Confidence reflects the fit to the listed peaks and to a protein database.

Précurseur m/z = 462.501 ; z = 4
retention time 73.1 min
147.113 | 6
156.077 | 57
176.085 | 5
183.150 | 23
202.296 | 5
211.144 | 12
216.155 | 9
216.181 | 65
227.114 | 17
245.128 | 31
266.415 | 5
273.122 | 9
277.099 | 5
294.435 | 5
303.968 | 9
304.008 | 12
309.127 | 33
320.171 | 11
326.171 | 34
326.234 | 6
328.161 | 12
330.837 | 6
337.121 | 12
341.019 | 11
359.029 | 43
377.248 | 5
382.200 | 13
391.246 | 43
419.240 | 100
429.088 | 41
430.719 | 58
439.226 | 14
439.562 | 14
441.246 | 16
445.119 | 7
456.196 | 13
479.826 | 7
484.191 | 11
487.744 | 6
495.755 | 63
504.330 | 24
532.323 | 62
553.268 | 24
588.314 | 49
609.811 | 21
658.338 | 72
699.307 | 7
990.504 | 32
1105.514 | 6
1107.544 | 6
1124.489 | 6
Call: RYVIPLDPFREEQGK
Posterior probability: 99%
Next best: none
Molecular formula: C84H131N23O24 | Monoisotopic mass: 1845.9737 Da | Protein match: Retinoid isomerohydrolase (rpe65a, Q6PBW5) | Measured neutral mass: 1845.975 Da | Residues whose order the peaks leave open: R1-Y2, P8-G14
Labelled peaks: y1 at 147.113; y8 at 990.504; y8 2+ at 495.755; y8 3+ at 330.837; y9 at 1105.514; y9 2+ at 553.268; y10 2+ at 609.811; y11 2+ at 658.338; y11 3+ at 439.226; b2 at 320.171; b3 at 419.240; b4 at 532.323; a3 at 391.246; a4 at 504.330; internal PLD at 326.171; y11 3+ M+1 at 439.562

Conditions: The sample was obtained from Danio rerio. Sample conditions: material: photoreceptor outer segments (retina); genotype: bbs1 knockout; time: adult, 5 months; extract: sucrose gradient enriched outer segments. Proteins were subjected to digestion with trypsin. Precursors were fragmented using HCD; instrument: Q Exactive HF.